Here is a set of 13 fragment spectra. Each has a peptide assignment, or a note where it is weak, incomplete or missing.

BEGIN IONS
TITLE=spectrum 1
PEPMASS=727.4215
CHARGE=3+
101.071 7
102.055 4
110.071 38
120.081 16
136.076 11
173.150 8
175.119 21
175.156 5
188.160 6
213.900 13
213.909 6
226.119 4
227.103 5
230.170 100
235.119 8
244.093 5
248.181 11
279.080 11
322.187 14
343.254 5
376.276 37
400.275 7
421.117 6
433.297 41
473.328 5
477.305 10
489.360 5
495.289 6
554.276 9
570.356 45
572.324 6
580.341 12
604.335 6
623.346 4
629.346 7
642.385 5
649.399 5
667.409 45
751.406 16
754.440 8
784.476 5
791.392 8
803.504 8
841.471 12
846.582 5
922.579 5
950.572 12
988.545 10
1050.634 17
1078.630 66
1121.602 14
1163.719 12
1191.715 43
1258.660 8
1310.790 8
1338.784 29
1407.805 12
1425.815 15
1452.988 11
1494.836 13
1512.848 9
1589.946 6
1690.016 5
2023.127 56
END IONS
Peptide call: [TMT6plex]-SK[TMT6plex]EFQLFSSPHGK[TMT6plex] as its M+1 isotope
Posterior probability: 0.99
Theoretical neutral mass: 2178.2406 Da
Identified fragments: 101.071 is imm Q; 102.055 is imm E; 110.071 is imm H; 120.081 is imm F; 230.170 is cleaved tag; 235.119 is internal PH; 376.276 is y1; 433.297 is y2; 570.356 is y3; 649.399 is y4-H2O; 667.409 is y4; 754.440 is y5; 803.504 is b3; 841.471 is y6; 922.579 is a4; 950.572 is b4; 988.545 is y7; 1050.634 is a5; 1078.630 is b5; 1163.719 is a6; 1191.715 is b6; 1310.790 is a7; 1338.784 is b7; 1407.805 is b8-H2O; 1425.815 is b8; 1494.836 is b9-H2O; 1512.848 is b9

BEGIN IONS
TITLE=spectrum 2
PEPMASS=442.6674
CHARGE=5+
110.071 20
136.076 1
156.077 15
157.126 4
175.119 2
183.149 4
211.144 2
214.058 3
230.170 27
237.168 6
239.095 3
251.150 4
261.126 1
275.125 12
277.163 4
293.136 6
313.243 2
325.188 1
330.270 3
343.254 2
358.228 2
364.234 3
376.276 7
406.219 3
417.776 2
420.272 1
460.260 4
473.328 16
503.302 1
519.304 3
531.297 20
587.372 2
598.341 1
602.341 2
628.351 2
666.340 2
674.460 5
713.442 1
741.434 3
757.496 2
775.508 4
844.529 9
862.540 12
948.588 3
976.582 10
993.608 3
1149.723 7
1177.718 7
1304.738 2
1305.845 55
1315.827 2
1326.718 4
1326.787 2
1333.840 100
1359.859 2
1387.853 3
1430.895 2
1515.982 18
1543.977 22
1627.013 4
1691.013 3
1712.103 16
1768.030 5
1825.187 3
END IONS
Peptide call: [TMT6plex]-SK[TMT6plex]TSNK[TMT6plex]PLM[Oxidation]IIHH
Posterior probability: 0.99
Theoretical neutral mass: 2208.3021 Da
Identified fragments: 110.071 is imm H; 136.076 is y3+++; 156.077 is y1; 183.149 is internal PL-CO; 211.144 is internal PL; 230.170 is cleaved tag; 251.150 is internal IH; 261.126 is internal LM[Oxidation]; 275.125 is y2-H2O; 293.136 is y2; 364.234 is internal IIH; 406.219 is y3; 519.304 is y4; 602.341 is y5-CH4SO; 666.340 is y5; 674.460 is b2; 757.496 is b3-H2O; 775.508 is b3; 844.529 is b4-H2O; 862.540 is b4; 948.588 is a5; 976.582 is b5; 1305.845 is a6; 1315.827 is b6-H2O; 1333.840 is b6; 1430.895 is b7; 1515.982 is a8; 1543.977 is b8; 1627.013 is b9-CH4SO; 1691.013 is b9

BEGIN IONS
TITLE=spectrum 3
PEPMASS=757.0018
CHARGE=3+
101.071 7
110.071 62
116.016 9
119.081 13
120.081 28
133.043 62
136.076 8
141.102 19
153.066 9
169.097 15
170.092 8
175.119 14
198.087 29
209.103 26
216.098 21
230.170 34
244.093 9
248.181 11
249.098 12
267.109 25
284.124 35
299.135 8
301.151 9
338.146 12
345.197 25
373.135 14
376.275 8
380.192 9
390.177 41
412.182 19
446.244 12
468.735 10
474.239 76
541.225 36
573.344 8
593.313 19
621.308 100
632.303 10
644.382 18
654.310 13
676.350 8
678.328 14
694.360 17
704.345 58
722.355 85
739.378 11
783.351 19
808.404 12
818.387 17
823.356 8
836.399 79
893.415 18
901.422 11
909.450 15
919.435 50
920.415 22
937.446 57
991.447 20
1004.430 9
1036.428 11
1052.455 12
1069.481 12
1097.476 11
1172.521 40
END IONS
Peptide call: [TMT6plex]-DEFTNTC[Carbamidomethyl]PADQEIEHAY
Posterior probability: 0.99
Theoretical neutral mass: 2267.9844 Da
Identified fragments: 101.071 is imm Q; 110.071 is imm H; 120.081 is imm F; 133.043 is imm C(cam); 136.076 is imm Y; 141.102 is internal PA-CO; 169.097 is internal PA; 198.087 is internal TN-H2O; 209.103 is internal HA; 216.098 is internal TN; 230.170 is cleaved tag; 244.093 is internal DQ; 249.098 is internal EH-H2O; 267.109 is internal EH; 284.124 is internal PAD; 338.146 is internal EHA; 345.197 is b1; 373.135 is internal DQE; 380.192 is internal IEH; 390.177 is y3; 412.182 is internal PADQ; 446.244 is a2; 474.239 is b2; 541.225 is internal PADQE; 593.313 is a3; 621.308 is b3; 632.303 is y5; 654.310 is internal PADQEI; 694.360 is a4; 704.345 is b4-H2O; 722.355 is b4; 808.404 is a5; 818.387 is b5-H2O; 836.399 is b5; 909.450 is a6; 919.435 is b6-H2O; 920.415 is b6-NH3; 937.446 is b6; 1004.430 is y8; 1069.481 is a7; 1097.476 is b7; 1172.521 is y10

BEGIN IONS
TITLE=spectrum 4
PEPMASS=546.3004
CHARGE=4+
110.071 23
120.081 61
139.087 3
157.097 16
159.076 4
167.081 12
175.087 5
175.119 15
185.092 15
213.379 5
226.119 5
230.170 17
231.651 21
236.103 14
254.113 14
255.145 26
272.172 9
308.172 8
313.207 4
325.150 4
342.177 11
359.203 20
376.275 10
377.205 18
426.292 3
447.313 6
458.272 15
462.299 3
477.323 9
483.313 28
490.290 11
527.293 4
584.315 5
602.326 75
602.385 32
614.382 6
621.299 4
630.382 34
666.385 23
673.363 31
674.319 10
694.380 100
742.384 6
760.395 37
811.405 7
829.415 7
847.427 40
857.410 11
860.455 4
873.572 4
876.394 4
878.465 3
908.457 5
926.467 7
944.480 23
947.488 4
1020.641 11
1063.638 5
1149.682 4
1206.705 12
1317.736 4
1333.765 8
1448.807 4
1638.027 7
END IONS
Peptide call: LGHPDTLNQGEFK[TMT6plex]ELVR
Posterior probability: 0.98
Theoretical neutral mass: 2181.1745 Da
Identified fragments: 110.071 is imm H; 120.081 is imm F; 175.119 is y1; 230.170 is cleaved tag; 308.172 is b3; 621.299 is b6; 873.572 is y5; 1020.641 is y6; 1149.682 is y7; 1206.705 is y8; 1317.736 is y9-NH3; 1448.807 is y10

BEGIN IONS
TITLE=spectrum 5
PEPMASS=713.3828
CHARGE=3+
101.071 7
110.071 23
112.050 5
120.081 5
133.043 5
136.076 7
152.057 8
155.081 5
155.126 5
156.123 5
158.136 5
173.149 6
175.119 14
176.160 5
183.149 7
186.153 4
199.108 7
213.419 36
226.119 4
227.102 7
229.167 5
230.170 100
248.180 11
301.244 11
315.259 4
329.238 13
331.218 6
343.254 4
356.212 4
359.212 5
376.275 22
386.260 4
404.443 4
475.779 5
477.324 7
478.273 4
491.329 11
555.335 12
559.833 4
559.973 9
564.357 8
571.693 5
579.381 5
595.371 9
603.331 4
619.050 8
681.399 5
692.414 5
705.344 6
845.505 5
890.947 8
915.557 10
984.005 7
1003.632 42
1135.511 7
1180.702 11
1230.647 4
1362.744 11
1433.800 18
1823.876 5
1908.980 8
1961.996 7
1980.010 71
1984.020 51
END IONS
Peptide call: [TMT6plex]-TMQDSVEDFK[TMT6plex]TK[TMT6plex] + a sodium ion in place of a proton (+21.982 Da) (site open)
Posterior probability: 0.40
Alternative assignments: another sequence or form (prob. 0.60)
Identified fragments: 101.071 is imm Q; 120.081 is imm F; 230.170 is cleaved tag; 331.218 is b1; 376.275 is y1; 477.324 is y2; 491.329 is y4++; 559.833 is y5++; 705.344 is b4; 1433.800 is y8

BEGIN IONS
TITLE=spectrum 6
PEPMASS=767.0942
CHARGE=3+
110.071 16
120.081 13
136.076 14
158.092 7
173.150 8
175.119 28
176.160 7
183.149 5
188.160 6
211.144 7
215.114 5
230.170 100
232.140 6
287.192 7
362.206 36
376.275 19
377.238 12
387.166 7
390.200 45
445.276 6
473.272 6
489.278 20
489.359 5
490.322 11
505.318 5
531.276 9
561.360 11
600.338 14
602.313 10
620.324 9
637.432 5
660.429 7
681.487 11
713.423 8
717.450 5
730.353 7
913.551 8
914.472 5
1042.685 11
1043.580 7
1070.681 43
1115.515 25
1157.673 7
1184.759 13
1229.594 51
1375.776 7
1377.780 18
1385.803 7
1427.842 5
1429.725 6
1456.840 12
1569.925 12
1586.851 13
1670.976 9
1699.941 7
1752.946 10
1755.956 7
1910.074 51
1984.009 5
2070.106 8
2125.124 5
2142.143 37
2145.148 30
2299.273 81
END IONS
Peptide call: [TMT6plex]-C[Carbamidomethyl]PLLK[TMT6plex]PW[Dioxidation]ALTFSYGR
Posterior probability: 0.90
Theoretical neutral mass: 2298.2600 Da
Identified fragments: 120.081 is imm F; 136.076 is imm Y; 158.092 is y1-NH3; 175.119 is y1; 183.149 is internal PL-CO; 211.144 is internal PL; 215.114 is y2-NH3; 230.170 is cleaved tag; 232.140 is y2; 362.206 is a1; 387.166 is internal PW[Dioxidation]A; 390.200 is b1; 600.338 is b3; 681.487 is internal PLLK[TMT6plex]; 713.423 is b4; 730.353 is y6; 914.472 is y8; 1042.685 is a5; 1070.681 is b5; 1115.515 is y9-NH3; 1229.594 is y10; 1385.803 is b7; 1456.840 is b8; 1569.925 is b9; 1586.851 is y11; 1670.976 is b10; 1699.941 is y12; 1910.074 is y14; 2299.273 is prec

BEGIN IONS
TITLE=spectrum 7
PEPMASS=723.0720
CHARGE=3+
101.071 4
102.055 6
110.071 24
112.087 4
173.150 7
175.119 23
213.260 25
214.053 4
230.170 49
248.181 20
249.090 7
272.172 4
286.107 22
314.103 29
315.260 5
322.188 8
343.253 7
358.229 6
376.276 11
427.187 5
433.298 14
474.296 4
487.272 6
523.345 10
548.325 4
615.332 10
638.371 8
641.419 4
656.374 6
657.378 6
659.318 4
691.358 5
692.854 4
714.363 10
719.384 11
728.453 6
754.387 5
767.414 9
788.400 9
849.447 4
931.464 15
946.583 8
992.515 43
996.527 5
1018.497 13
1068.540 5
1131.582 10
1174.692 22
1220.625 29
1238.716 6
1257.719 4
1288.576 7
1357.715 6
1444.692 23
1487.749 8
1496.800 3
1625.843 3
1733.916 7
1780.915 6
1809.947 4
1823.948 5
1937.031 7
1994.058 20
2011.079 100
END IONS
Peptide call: [TMT6plex]-IMK[TMT6plex]DLDQC[Carbamidomethyl]RDGK[TMT6plex] as its M+1 isotope
Posterior probability: 0.99
Theoretical neutral mass: 2165.1905 Da
Identified fragments: 101.071 is imm Q; 112.087 is imm R-NH3; 230.170 is cleaved tag; 315.260 is a1; 343.253 is b1; 376.276 is y1; 433.298 is y2; 474.296 is b2; 548.325 is y3; 659.318 is y9-H2O++; 946.583 is b4; 992.515 is y6; 1174.692 is b6; 1220.625 is y8; 1733.916 is b10; 1823.948 is y11

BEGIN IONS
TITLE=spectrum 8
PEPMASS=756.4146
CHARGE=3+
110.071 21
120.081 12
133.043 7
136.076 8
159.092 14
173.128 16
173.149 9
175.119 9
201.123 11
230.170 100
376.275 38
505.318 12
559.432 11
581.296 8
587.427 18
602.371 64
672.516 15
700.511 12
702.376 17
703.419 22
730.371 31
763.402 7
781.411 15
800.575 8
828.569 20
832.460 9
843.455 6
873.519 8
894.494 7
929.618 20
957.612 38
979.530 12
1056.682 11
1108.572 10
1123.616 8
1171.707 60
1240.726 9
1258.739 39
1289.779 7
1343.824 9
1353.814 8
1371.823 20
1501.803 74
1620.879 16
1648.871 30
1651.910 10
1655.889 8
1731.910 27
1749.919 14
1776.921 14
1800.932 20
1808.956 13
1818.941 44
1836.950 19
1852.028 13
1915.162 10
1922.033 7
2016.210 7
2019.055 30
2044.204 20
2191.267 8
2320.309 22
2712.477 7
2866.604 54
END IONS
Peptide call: [TMT6plex]-EFSHLGK[TMT6plex]EDFTSLSLV
Posterior probability: 0.40
Alternative assignments: another sequence or form (prob. 0.60)
Identified fragments: 110.071 is imm H; 120.081 is imm F; 230.170 is cleaved tag; 702.376 is a4; 730.371 is b4; 843.455 is b5; 1501.803 is b9; 1620.879 is a10; 1648.871 is b10; 1731.910 is b11-H2O; 1749.919 is b11; 1808.956 is a12; 1818.941 is b12-H2O; 1836.950 is b12; 2019.055 is b14-H2O

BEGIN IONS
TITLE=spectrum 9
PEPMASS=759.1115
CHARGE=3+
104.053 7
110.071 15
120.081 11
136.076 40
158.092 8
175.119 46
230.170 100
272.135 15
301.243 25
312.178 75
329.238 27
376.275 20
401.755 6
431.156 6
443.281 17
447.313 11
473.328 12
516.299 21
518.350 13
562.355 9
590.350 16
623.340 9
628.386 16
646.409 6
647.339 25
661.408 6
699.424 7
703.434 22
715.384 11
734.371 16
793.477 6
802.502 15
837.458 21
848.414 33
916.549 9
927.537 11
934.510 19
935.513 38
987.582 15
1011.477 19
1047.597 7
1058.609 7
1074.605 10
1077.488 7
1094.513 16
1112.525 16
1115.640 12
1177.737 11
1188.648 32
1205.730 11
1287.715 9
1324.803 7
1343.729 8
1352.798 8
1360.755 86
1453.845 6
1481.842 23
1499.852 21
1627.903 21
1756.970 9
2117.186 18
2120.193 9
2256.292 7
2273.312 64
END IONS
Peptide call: [TMT6plex]-EALK[TMT6plex]TGFFEFQAAK[TMT6plex] as its M+1 isotope
Posterior probability: 0.85
Alternative assignments: another sequence or form (prob. 0.15)
Theoretical neutral mass: 2273.3028 Da
Identified fragments: 120.081 is imm F; 230.170 is cleaved tag; 376.275 is y1; 447.313 is y2; 518.350 is y3; 646.409 is y4; 793.477 is y5; 1177.737 is a7; 1205.730 is b7; 1324.803 is a8; 1352.798 is b8; 1453.845 is a9; 1481.842 is b9; 1756.970 is b11

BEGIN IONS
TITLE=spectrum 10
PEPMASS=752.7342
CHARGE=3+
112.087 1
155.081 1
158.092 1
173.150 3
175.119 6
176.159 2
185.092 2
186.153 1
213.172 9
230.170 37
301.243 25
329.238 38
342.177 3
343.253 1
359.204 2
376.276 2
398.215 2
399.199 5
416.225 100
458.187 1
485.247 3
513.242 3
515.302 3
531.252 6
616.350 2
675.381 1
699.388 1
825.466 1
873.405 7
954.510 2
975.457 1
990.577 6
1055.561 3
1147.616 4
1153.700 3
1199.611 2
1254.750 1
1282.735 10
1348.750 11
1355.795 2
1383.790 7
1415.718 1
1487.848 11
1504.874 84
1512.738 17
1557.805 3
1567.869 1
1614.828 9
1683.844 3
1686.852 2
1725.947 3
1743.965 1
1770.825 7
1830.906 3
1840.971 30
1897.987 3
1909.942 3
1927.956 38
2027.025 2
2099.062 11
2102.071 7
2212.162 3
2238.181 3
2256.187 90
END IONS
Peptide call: [TMT6plex]-VPSEGPK[TMT6plex]ETPSSAN[Deamidated]GPSR
Posterior probability: 0.99
Theoretical neutral mass: 2255.1799 Da
Identified fragments: 112.087 is imm R-NH3; 155.081 is internal GP; 158.092 is y1-NH3; 175.119 is y1; 185.092 is internal PS; 230.170 is cleaved tag; 301.243 is a1; 329.238 is b1; 342.177 is y3-NH3; 359.204 is y3; 398.215 is y4-H2O; 399.199 is y4-NH3; 416.225 is y4; 458.187 is internal PSSAN[Deamidated]; 513.242 is y5-H2O; 531.252 is y5; 699.388 is b5; 825.466 is internal PSEGPK[TMT6plex]; 873.405 is y9; 1153.700 is b7; 1254.750 is a8; 1282.735 is b8; 1355.795 is a9; 1383.790 is b9; 1557.805 is y13; 1567.869 is b11; 1614.828 is y14; 1725.947 is b13; 1830.906 is y16; 1840.971 is b14; 1897.987 is b15; 1909.942 is y17-H2O; 1927.956 is y17; 2256.187 is prec

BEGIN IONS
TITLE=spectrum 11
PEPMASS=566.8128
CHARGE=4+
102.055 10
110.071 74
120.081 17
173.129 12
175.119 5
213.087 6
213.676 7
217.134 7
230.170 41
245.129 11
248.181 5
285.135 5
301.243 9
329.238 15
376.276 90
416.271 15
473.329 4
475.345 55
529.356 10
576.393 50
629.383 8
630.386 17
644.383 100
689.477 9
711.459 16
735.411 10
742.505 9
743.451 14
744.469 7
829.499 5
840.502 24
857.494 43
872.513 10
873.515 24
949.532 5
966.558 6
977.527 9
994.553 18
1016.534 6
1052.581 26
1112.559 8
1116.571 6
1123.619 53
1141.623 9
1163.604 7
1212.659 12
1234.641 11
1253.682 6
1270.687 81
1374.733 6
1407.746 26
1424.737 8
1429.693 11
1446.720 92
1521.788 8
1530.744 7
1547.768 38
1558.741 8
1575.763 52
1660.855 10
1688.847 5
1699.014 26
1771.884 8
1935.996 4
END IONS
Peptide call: [TMT6plex]-VSLDVNHFAPDELTVK[TMT6plex] and a sodium ion in place of a proton (+21.982 Da), position not fixed by the fragments
Posterior probability: 0.90
Identified fragments: 102.055 is imm E; 110.071 is imm H; 120.081 is imm F; 230.170 is cleaved tag; 285.135 is internal HF; 301.243 is a1; 329.238 is b1; 376.276 is y1; 416.271 is b2; 475.345 is y2; 529.356 is b3; 576.393 is y3; 644.383 is b4; 689.477 is y4; 743.451 is b5; 829.499 is a6; 857.494 is b6; 966.558 is a7; 977.527 is b7-NH3; 994.553 is b7; 1052.581 is y7; 1123.619 is y8; 1141.623 is b8; 1212.659 is b9; 1270.687 is y9; 1407.746 is y10; 1429.693 is b11-NH3; 1446.720 is b11; 1521.788 is y11; 1547.768 is a12; 1558.741 is b12-NH3; 1575.763 is b12; 1660.855 is a13; 1688.847 is b13; 1771.884 is b14-H2O; 1935.996 is y15

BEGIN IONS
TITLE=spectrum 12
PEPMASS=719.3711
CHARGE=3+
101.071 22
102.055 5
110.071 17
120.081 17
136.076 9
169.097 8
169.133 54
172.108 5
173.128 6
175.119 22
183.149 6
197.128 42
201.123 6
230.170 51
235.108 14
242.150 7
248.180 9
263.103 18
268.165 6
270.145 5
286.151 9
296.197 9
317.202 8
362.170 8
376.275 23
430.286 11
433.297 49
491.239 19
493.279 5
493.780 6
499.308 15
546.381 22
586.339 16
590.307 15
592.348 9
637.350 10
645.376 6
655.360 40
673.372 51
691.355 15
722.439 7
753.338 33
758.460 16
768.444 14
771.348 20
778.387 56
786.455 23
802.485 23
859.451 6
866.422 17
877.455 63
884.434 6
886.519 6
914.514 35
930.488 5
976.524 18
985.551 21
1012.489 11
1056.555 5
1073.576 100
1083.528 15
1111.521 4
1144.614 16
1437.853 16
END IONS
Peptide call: [TMT6plex]-SLS[Phospho]SSLQAPVVSTVGMQR
Posterior probability: 0.90
Alternative assignments: [TMT6plex]-SLSS[Phospho]SLQAPVVSTVGMQR (prob. 0.05)
Positional isomers that this scan does not fully resolve.
Theoretical neutral mass: 2155.0911 Da
Identified fragments for the leading candidate: 101.071 is imm Q; 169.097 is internal AP; 169.133 is internal PV-CO; 173.128 is internal SL-CO; 175.119 is y1; 197.128 is internal PV; 201.123 is internal SL; 230.170 is cleaved tag; 242.150 is internal LQ; 268.165 is internal APV; 286.151 is y2-NH3; 296.197 is internal PVV; 317.202 is b1; 430.286 is b2; 491.239 is y4; 499.308 is b3-H3PO4; 586.339 is b4-H3PO4; 590.307 is y5; 673.372 is b5-H3PO4; 691.355 is y6; 753.338 is b5-H2O; 771.348 is b5; 778.387 is y7; 786.455 is b6-H3PO4; 859.451 is y8-H2O; 866.422 is b6-H2O; 877.455 is y8; 884.434 is b6; 914.514 is b7-H3PO4; 976.524 is y9; 985.551 is b8-H3PO4; 1012.489 is b7; 1056.555 is y10-NH3; 1073.576 is y10; 1083.528 is b8; 1144.614 is y11

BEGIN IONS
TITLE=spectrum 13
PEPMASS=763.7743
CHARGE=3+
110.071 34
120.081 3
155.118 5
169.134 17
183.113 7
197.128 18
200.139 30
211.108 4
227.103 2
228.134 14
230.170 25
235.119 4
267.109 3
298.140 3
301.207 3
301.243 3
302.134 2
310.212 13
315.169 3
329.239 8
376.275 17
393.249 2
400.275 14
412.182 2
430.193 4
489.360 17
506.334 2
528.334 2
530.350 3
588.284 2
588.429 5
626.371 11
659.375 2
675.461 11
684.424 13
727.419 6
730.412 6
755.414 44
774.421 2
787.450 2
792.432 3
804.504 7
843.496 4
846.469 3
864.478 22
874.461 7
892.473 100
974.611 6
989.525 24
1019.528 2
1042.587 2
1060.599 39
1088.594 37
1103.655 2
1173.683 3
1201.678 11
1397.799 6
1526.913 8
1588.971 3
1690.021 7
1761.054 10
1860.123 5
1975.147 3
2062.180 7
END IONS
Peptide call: NLSDVATK[TMT6plex]QEGLESVLK[TMT6plex]
Posterior probability: 0.99
Theoretical neutral mass: 2288.2993 Da
Identified fragments: 200.139 is a2; 211.108 is b2-NH3; 228.134 is b2; 230.170 is cleaved tag; 298.140 is b3-NH3; 302.134 is internal SDV; 315.169 is b3; 376.275 is y1; 412.182 is b4-H2O; 430.193 is b4; 489.360 is y2; 530.350 is internal ATK[TMT6plex]; 588.429 is y3; 675.461 is y4; 804.504 is y5; 892.473 is b15-NH3++; 974.611 is y7; 1103.655 is y8; 1588.971 is y10; 1690.021 is y11; 1761.054 is y12; 1860.123 is y13; 1975.147 is y14; 2062.180 is y15

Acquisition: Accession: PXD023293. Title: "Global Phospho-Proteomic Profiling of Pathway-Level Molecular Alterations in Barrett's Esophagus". The sample was taken from Homo sapiens. Protease used: trypsin. Spectrometer: Q Exactive HF-X. Charge deconvolution was applied to those fragments whose charge was readable.